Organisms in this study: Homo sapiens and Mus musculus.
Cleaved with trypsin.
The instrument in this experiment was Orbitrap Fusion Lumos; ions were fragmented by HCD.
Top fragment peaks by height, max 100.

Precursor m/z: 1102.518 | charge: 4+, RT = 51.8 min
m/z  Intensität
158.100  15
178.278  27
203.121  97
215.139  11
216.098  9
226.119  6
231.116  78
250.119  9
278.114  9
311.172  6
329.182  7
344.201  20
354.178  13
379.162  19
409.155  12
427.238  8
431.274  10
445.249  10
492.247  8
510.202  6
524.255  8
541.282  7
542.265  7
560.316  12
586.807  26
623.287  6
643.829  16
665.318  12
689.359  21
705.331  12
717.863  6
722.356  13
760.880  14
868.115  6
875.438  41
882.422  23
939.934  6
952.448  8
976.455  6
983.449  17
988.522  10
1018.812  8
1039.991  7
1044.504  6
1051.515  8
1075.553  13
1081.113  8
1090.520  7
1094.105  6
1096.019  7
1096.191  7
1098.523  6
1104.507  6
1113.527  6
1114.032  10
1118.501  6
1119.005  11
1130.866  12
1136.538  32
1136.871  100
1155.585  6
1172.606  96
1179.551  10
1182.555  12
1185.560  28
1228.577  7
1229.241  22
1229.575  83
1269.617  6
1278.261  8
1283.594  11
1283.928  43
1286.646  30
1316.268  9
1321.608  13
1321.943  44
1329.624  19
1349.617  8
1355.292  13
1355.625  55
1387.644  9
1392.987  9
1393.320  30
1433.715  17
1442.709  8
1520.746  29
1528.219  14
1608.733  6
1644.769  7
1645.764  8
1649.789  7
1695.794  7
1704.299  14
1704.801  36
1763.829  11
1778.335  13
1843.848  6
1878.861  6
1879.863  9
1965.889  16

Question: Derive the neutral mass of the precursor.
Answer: Take the m/z, subtract 1.00728, multiply what remains by 4, and you get 4406.043 Da.

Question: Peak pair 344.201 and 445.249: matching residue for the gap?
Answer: Delta = 101.048; match: threonine (T) (residue mass 101.048).

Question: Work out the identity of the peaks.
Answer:
- a2, 203.12
- int LT, 215.14
- int TN, 216.10
- int PQ, 226.12
- b2, 231.12
- int NY-CO, 250.12
- int NY, 278.11
- int LTN-H2O, 311.17
- int LTN, 329.18
- b3, 344.20
- int PQQ, 354.18
- int TNY, 379.16
- int NYM, 409.16
- b4-H2O, 427.24
- y3, 431.27
- b4, 445.25
- int LTNY, 492.25
- int TNYM, 510.20
- b5-H2O, 541.28
- b5-NH3, 542.27
- y4, 560.32
- y9^2, 586.81
- y10^2, 643.83
- y5, 689.36
- b6-NH3, 705.33
- b6, 722.36
- y12^2, 760.88
- y6, 875.44
- y14^2, 882.42
- y15^2, 939.93
- b16^2, 976.46
- y16^2, 983.45
- y7, 988.52
- y25^3, 1018.81
- y17^2, 1039.99
- y8, 1075.55
- y18^2, 1113.53
- y18^2 13C, 1114.03
- y28^3, 1136.54
- y28^3 13C, 1136.87
- y9-NH3, 1155.59
- y9, 1172.61
- y29^3, 1185.56
- y20^2, 1228.58
- y30^3, 1229.24
- y30^3 13C, 1229.58
- y10-NH3, 1269.62
- y31^3, 1283.59
- y31^3 13C, 1283.93
- y10, 1286.65
- y32^3, 1321.61
- y32^3 13C, 1321.94
- y33^3, 1355.29
- y33^3 13C, 1355.63
- y34^3, 1392.99
- y34^3 13C, 1393.32
- y11, 1433.72
- y12, 1520.75
- y13, 1649.79
- y28-NH3^2, 1695.79
- y28^2, 1704.30
- y28^2 13C, 1704.80
- y14, 1763.83
- y15, 1878.86
- y15 13C, 1879.86
- y16, 1965.89

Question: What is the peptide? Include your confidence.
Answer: MVLTNYMFPQQPRTEDVMFISDNESFNPSLWEEQRK [0.99]

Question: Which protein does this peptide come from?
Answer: Erbin (ERBIN, Q96RT1, Homo sapiens), residues 420 to 455.

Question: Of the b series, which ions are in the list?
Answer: b2, b3, b4, b6 and b16.

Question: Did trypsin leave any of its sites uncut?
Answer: Number missed: 2, directly after R13 and R35.